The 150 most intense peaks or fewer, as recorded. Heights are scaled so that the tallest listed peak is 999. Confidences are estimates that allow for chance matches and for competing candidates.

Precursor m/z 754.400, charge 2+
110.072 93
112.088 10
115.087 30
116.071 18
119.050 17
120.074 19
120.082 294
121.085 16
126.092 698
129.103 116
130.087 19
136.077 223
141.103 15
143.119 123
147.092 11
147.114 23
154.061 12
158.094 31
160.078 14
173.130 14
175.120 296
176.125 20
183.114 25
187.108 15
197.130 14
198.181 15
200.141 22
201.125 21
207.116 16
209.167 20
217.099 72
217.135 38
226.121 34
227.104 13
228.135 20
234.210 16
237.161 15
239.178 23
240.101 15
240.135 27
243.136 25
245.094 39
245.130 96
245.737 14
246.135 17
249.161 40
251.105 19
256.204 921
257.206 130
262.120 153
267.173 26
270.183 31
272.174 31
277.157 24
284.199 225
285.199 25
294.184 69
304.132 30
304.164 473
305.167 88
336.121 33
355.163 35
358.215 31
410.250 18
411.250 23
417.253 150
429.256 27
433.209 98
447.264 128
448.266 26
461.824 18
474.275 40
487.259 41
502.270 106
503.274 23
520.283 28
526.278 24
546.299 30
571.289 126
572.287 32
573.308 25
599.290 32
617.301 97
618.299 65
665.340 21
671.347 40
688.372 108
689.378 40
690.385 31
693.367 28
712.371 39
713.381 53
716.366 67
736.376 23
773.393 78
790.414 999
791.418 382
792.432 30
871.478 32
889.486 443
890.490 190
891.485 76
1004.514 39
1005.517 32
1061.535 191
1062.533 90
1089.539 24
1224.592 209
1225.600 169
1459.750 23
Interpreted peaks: 175.12 = y1 +R, 304.16 = y2 +E, 433.21 = y3 +E, 693.37 = y5 +FI, 790.41 = y6 +P, 889.49 = y7 +V, 1004.51 = y8 +D, 1061.54 = y9 +G, 1224.59 = y10 +Y, 284.20 = b2 +(+42.01)-KL, 447.26 = b3 +Y, 158.09 = y1-NH3, 773.39 = y6-NH3, 871.48 = y7-H2O, 267.17 = b2-NH3, 429.26 = b3-H2O, 487.26 = b4-NH3, 143.12 = a1, 256.20 = a2, 197.13 = int VP, 217.14 = int PF-CO, 243.14 = int IE, 245.13 = int PF, 249.16 = int LY-CO, 277.16 = int LY, 336.12 = int YGD, 358.22 = int PFI, 112.09 = immonium R-NH3, 120.08 = immonium F, 136.08 = immonium Y, 121.09 = immonium F isotope, 176.13 = y1 isotope, 246.14 = int PF isotope, 257.21 = a2 isotope, 285.20 = b2 isotope, 305.17 = y2 isotope, 448.27 = b3 isotope, 791.42 = y6 isotope, 890.49 = y7 isotope, 891.49 = y7 2nd isotope, 1005.52 = y8 isotope, 1062.53 = y9 isotope, 1225.60 = y10 isotope
Candidate: (+42.01)-KLYGDVPFIEER
Chance of being right: 0.99
Backbone bonds with an ion: 9 of 11
Protein: CTP synthase 2 (CTPS2, Q9NRF8)
Taxon: Homo sapiens
Stretches of unproven order: K1-L2, F8-I9

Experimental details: The origin of the sample is Homo sapiens. The protein sample was treated with trypsin for digestion. Fragmentation | HCD.